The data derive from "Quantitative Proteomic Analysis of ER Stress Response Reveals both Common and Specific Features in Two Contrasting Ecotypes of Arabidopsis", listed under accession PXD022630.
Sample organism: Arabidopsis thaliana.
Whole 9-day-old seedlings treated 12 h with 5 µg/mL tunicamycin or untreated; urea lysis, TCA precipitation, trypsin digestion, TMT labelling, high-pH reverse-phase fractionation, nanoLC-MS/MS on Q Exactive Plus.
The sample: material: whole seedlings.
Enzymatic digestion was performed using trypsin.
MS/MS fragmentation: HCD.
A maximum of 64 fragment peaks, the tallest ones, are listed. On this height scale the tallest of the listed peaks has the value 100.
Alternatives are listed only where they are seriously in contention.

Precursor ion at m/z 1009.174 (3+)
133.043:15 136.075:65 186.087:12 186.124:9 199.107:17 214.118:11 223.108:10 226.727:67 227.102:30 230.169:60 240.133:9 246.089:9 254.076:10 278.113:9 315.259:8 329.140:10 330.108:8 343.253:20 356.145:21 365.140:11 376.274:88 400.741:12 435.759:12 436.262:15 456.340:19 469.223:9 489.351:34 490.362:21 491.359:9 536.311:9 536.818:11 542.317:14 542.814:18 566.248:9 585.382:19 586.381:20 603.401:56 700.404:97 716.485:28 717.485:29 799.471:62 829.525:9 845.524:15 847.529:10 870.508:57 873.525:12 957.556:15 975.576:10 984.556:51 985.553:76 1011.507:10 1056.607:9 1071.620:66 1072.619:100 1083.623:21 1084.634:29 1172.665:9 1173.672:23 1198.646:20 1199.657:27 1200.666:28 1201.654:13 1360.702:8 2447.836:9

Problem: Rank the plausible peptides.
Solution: (tmt)-LLEDVANVDC(cam)SYNMTPEELNIK(tmt) (99%)

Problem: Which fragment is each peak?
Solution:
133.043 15 Imm-C(cam)
136.075 65 Imm-Y
186.087 12 internal AN
186.124 9 internal NV-CO
199.107 17 internal TP
214.118 11 internal NV
223.108 10 none
226.727 67 none
227.102 30 internal PE
230.169 60 cleaved tag
240.133 9 none
246.089 9 internal NM
254.076 10 none
278.113 9 internal YN
315.259 8 a1
329.140 10 internal NVD
330.108 8 none
343.253 20 b1
356.145 21 internal PEE
365.140 11 internal SYN
376.274 88 y1
400.741 12 none
435.759 12 none
436.262 15 none
456.340 19 b2
469.223 9 internal PEEL
489.351 34 y2
490.362 21 y2 iso1
491.359 9 y2 iso2
536.311 9 y7^2+
536.818 11 y7^2+ iso1
542.317 14 none
542.814 18 none
566.248 9 none
585.382 19 b3
586.381 20 y3-NH3
603.401 56 y3
700.404 97 b4
716.485 28 y4
717.485 29 none
799.471 62 b5
829.525 9 none
845.524 15 y5
847.529 10 none
870.508 57 b6
873.525 12 none
957.556 15 none
975.576 10 none
984.556 51 b7
985.553 76 none
1011.507 10 none
1056.607 9 none
1071.620 66 y7
1072.619 100 none
1083.623 21 b8
1084.634 29 none
1172.665 9 y8
1173.672 23 none
1198.646 20 b9
1199.657 27 b9 iso1
1200.666 28 b9 iso2
1201.654 13 b9 iso3
1360.702 8 none
2447.836 9 none

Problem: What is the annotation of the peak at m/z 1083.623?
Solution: Peak at m/z 1083.623, assigned b8: the first 8 residues (LLEDVANV), charge 1+.

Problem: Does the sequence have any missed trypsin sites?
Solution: No missed sites.